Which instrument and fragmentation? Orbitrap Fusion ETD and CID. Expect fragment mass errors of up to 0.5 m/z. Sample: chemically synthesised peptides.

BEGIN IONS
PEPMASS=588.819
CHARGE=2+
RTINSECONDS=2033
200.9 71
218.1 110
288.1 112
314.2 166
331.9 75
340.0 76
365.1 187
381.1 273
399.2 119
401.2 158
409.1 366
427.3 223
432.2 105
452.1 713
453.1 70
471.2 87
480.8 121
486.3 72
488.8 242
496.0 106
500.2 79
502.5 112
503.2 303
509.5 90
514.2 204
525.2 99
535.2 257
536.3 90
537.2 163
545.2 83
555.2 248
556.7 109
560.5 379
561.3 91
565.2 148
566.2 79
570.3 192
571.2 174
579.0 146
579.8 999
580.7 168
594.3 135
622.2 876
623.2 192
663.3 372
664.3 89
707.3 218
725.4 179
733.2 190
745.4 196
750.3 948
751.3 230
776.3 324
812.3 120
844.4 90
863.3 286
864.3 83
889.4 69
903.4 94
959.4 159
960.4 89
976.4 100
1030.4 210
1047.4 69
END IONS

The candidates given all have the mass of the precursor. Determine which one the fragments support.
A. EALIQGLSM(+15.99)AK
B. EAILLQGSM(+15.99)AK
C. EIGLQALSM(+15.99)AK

Candidate A.

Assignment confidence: 0.99
What each peak is:
b2 200.9
y2 218.1
b3 314.2
y3 365.1
a4 399.2
b4-H2O 409.1
b4 427.3
y8++ 432.2
y4 452.1
y4 13C 453.1
y9++ 488.8
b5-H2O 537.2
b5 555.2
y5 565.2
p-H2O++ 579.8
b6-H2O 594.3
y6 622.2
y6 13C 623.2
b7-H2O 707.3
b7 725.4
y7-NH3 733.2
y7 750.3
y7 13C 751.3
b8 812.3
y8 863.3
y8 13C 864.3
b9 959.4
b9 13C 960.4
y9 976.4
b10 1030.4
y10 1047.4